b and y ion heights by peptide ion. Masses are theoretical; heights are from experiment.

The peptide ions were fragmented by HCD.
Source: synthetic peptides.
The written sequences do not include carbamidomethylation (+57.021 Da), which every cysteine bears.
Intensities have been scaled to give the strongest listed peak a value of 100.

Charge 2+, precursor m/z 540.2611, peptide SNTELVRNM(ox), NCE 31
(166.053,6) [y1]
(202.082,68) [b2]
(280.096,10) [y2]
(303.130,23) [b3]
(432.173,14) [b4]
(436.197,66) [y3]
(535.266,78) [y4]
(545.257,5) [b5]
(648.350,100) [y5]
(777.392,62) [y6]
(800.426,11) [b7]
(878.440,63) [y7]
(914.469,3) [b8]

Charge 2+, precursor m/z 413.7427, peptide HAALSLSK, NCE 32
(147.113,47) [y1]
(209.103,100) [b2]
(234.145,70) [y2]
(280.140,30) [b3]
(340.690,2) [b7(2+)]
(347.229,12) [y3]
(393.224,26) [b4]
(434.261,23) [y4]
(480.257,45) [b5]
(547.345,15) [y5]
(593.341,16) [b6]
(618.382,43) [y6]
(680.373,5) [b7]
(689.419,49) [y7]

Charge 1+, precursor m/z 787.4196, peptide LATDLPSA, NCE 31
(177.087,4) [y2]
(185.128,18) [b2]
(274.140,100) [y3]
(286.176,5) [b3]
(387.224,7) [y4]
(401.203,61) [b4]
(514.287,15) [b5]

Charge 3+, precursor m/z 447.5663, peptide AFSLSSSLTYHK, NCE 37
(147.113,20) [y1]
(219.113,25) [b2]
(284.172,100) [y2]
(306.145,7) [b3]
(331.187,3) [y5(2+)]
(374.703,5) [y6(2+)]
(418.219,2) [y7(2+)]
(419.229,3) [b4]
(447.235,34) [y3]
(461.735,3) [y8(2+)]
(548.283,44) [y4]
(661.367,18) [y5]
(748.399,29) [y6]
(835.431,24) [y7]
(922.463,52) [y8]
(1035.547,2) [y9]

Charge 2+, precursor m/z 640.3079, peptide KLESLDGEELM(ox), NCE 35
(166.053,100) [y1]
(242.186,4) [b2]
(279.137,33) [y2]
(371.229,7) [b3]
(458.261,3) [b4]
(571.345,7) [b5]
(686.372,11) [b6]
(743.393,4) [b7]
(872.436,14) [b8]
(1001.479,22) [b9]
(1114.563,7) [b10]

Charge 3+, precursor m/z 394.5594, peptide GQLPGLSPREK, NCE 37
(147.113,3) [y1]
(186.087,87) [b2]
(265.158,2) [y4(2+)]
(276.155,2) [y2]
(299.171,4) [b3]
(308.674,5) [y5(2+)]
(365.216,1) [y6(2+)]
(393.727,5) [y7(2+)]
(432.257,3) [y3]
(442.253,26) [y8(2+)]
(529.309,42) [y4]
(616.341,55) [y5]
(729.425,24) [y6]
(786.447,100) [y7]
(883.500,8) [y8]

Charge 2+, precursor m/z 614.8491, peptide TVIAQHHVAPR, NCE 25
(175.119,8) [y1]
(201.123,30) [b2]
(272.172,29) [y2]
(314.207,13) [b3]
(343.209,45) [y3]
(358.701,7) [y6(2+)]
(385.245,11) [b4]
(422.730,11) [y7(2+)]
(442.277,17) [y4]
(458.249,36) [y8(2+)]
(514.791,100) [y9(2+)]
(564.325,5) [y10(2+)]
(579.336,30) [y5]
(650.362,25) [b6]
(716.395,49) [y6]
(787.421,18) [b7]
(844.454,18) [y7]
(886.489,22) [b8]
(915.491,30) [y8]
(957.526,20) [b9]
(1028.575,17) [y9]

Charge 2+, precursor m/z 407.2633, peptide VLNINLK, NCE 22
(147.113,2) [y1]
(213.160,43) [b2]
(260.197,2) [y2]
(327.203,4) [b3]
(357.729,6) [y6(2+)]
(374.240,6) [y3]
(487.324,9) [y4]
(601.367,100) [y5]
(714.451,26) [y6]

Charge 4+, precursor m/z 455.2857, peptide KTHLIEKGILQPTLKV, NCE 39
(118.086,44) [y1]
(230.150,7) [b2]
(246.181,100) [y2]
(279.186,37) [y5(2+)]
(359.265,30) [y3]
(367.209,30) [b3]
(378.573,7) [b10(3+)]
(454.272,26) [b8(2+)]
(460.313,26) [y4]
(480.293,41) [b4]
(510.814,22) [b9(2+)]
(557.366,78) [y5]
(567.356,11) [b10(2+)]
(593.377,19) [b5]
(613.379,56) [y11(2+)]
(722.420,22) [b6]
(850.515,7) [b7]
(907.536,11) [b8]
(1020.620,11) [b9]

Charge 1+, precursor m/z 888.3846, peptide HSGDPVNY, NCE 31
(225.098,28) [b2]
(282.120,3) [b3]
(296.124,14) [y2]
(397.147,100) [b4]
(492.245,28) [y4]
(494.199,7) [b5]
(593.268,23) [b6]
(707.311,16) [b7]

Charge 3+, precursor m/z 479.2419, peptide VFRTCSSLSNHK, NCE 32
(147.113,17) [y1]
(243.127,1) [y4(2+)]
(284.172,18) [y2]
(299.669,5) [y5(2+)]
(332.665,4) [b5(2+)]
(343.185,2) [y6(2+)]
(376.181,2) [b6(2+)]
(398.215,8) [y3]
(403.245,4) [b3]
(485.247,47) [y4]
(504.293,6) [b4]
(595.291,28) [y10(2+)]
(598.331,25) [y5]
(664.324,10) [b5]
(668.825,100) [y11(2+)]
(685.363,20) [y6]
(751.356,7) [b6]
(772.395,13) [y7]
(838.388,22) [b7]
(951.472,2) [b8]
(1152.547,1) [b10]

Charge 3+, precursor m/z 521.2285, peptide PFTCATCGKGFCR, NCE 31
(175.119,19) [y1]
(245.128,23) [b2]
(334.171,2) [y5(2+)]
(335.150,2) [y2]
(346.176,5) [b3]
(362.682,2) [y6(2+)]
(442.697,9) [y7(2+)]
(482.218,3) [y3]
(506.207,2) [b4]
(528.739,13) [y9(2+)]
(539.240,38) [y4]
(577.244,4) [b5]
(608.755,35) [y10(2+)]
(614.268,2) [b11(2+)]
(659.279,100) [y11(2+)]
(667.334,7) [y5]
(678.292,2) [b6]
(724.356,21) [y6]
(732.813,47) [y12(2+)]
(884.387,17) [y7]
(985.434,14) [y8]
(1056.471,14) [y9]
(1216.502,5) [y10]

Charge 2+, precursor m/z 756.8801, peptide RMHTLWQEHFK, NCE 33
(147.113,9) [y1]
(288.149,7) [b2]
(294.181,43) [y2]
(425.208,8) [b3]
(431.240,32) [y3]
(477.242,13) [b7(2+)]
(526.255,6) [b4]
(541.764,33) [b8(2+)]
(560.283,9) [y4]
(610.293,83) [b9(2+)]
(639.340,25) [b5]
(683.827,25) [b10(2+)]
(688.341,7) [y5]
(825.419,23) [b6]
(874.421,8) [y6]
(953.477,28) [b7]
(987.505,5) [y7]
(1082.520,100) [b8]
(1088.552,4) [y8]
(1219.579,25) [b9]
(1225.611,3) [y9]
(1356.652,3) [y10]

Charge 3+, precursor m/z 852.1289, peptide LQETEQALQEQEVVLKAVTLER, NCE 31
(175.119,18) [y1]
(242.150,100) [b2]
(304.162,4) [y2]
(371.193,28) [b3]
(408.751,4) [y7(2+)]
(417.246,5) [y3]
(465.293,3) [y8(2+)]
(472.240,8) [b4]
(514.827,4) [y9(2+)]
(518.293,21) [y4]
(564.361,6) [y10(2+)]
(601.283,6) [b5]
(617.362,15) [y5]
(628.882,4) [y11(2+)]
(688.399,42) [y6]
(692.912,10) [y12(2+)]
(729.341,4) [b6]
(757.433,21) [y13(2+)]
(800.378,11) [b7]
(816.494,30) [y7]
(821.462,34) [y14(2+)]
(878.004,49) [y15(2+)]
(913.523,50) [y16(2+)]
(929.578,31) [y8]
(977.552,33) [y17(2+)]
(1028.646,31) [y9]
(1041.521,2) [b9]
(1042.073,21) [y18(2+)]
(1092.597,37) [y19(2+)]
(1127.715,14) [y10]
(1157.118,59) [y20(2+)]
(1256.757,15) [y11]
(1384.816,13) [y12]
(1427.665,1) [b12]
(1513.858,14) [y13]
(1641.917,8) [y14]
(1755.001,4) [y15]
(1826.038,3) [y16]